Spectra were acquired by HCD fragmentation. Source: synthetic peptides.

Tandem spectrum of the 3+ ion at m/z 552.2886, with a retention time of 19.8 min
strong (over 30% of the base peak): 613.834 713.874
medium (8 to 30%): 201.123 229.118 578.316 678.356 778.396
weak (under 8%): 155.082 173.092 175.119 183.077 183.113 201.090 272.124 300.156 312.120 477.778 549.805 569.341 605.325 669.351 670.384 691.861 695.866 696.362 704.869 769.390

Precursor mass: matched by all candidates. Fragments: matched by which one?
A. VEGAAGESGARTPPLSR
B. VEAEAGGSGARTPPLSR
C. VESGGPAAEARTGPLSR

B. Matched b and y ions per candidate: 7 for A, 12 for B and 4 for C.

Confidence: very strong
Peak annotations:
175.119,y1
201.123,a2
229.118,b2
272.124,int. AEA
300.156,b3
477.778,y9^2
549.805,y11^2
569.341,y5
578.316,y12^2
605.325,y13-NH3^2
613.834,y13^2
669.351,y14-H2O^2
670.384,y6
678.356,y14^2
704.869,y15-H2O^2
713.874,y15^2
769.390,y16-H2O^2
778.396,y16^2